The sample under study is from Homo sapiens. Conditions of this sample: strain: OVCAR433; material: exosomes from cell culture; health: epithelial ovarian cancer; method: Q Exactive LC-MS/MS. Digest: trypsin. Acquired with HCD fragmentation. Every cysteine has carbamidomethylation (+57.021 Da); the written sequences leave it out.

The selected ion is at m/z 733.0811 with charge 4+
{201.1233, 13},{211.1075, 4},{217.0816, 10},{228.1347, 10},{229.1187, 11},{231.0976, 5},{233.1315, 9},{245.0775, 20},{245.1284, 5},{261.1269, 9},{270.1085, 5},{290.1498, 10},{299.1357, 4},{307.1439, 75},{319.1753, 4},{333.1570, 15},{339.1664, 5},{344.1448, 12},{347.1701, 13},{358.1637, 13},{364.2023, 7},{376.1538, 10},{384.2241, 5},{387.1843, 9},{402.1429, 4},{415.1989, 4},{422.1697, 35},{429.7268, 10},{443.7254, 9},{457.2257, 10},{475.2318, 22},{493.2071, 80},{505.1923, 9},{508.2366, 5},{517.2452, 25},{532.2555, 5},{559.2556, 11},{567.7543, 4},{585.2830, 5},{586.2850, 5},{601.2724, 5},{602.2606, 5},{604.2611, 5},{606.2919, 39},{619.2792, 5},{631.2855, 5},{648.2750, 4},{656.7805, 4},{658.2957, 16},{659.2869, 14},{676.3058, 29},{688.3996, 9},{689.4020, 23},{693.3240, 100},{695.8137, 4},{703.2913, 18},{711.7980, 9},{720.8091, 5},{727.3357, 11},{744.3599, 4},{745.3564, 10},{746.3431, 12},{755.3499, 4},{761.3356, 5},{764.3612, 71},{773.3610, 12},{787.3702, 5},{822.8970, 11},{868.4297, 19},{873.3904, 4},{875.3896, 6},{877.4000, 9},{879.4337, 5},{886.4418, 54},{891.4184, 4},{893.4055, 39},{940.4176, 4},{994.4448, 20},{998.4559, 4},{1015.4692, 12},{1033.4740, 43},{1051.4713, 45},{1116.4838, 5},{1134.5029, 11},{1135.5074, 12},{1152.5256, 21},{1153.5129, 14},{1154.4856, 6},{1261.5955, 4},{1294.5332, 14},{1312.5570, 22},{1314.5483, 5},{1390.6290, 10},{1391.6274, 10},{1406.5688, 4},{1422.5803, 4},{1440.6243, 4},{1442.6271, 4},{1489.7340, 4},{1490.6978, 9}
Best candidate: AAFGQGSGPIM[Oxidation]LDEVQCTGTEASLADCK, probability 99%
Modified residues: oxidation on M11
Chemical formula: C120H193N33O46S3
Mass error: +0.5 ppm
Matched intensity: 78%
From protein: Galectin-3-binding protein (LGALS3BP, Q08380)
Position in protein: 77-104
Observed mass: 2928.295 Da
Peak labels: 201.1233 int. SL; 217.0816 int. DE-CO; 228.1347 int. VQ; 229.1187 int. LD; 231.0976 int. TE; 233.1315 int. IM[Oxidation]-CO; 245.0775 int. DE; 261.1269 int. IM[Oxidation]; 290.1498 b3; 299.1357 int. GSGP; 307.1439 y2; 319.1753 a4; 333.1570 int. FGQ; 344.1448 int. DEV; 347.1701 b4; 358.1637 int. LDE; 376.1538 int. M[Oxidation]LD; 415.1989 int. GPIM[Oxidation]; 422.1697 y3; 457.2257 b5-H2O; 475.2318 b5; 493.2071 y4; 532.2555 b6; 567.7543 y11-H2O^2+; 601.2724 b7-H2O; 602.2606 b7-NH3; 606.2919 y5; 619.2792 b7; 656.7805 y12^2+; 658.2957 b8-H2O; 659.2869 b8-NH3; 676.3058 b8; 693.3240 y6; 711.7980 y13-H2O^2+; 720.8091 y13^2+; 746.3431 y7-H2O; 755.3499 b9-H2O; 761.3356 y14-H2O^2+; 764.3612 y7; 773.3610 b9; 868.4297 b10-H2O; 875.3896 y8-H2O; 886.4418 b10; 893.4055 y8; 940.4176 y17-NH3^2+; 994.4448 y9; 1015.4692 b11-H2O; 1033.4740 b11; 1051.4713 y10; 1134.5029 y11-H2O; 1135.5074 y11-NH3; 1152.5256 y11; 1261.5955 b13; 1294.5332 y12-H2O; 1312.5570 y12; 1390.6290 b14; 1391.6274 b14 M+1; 1440.6243 y13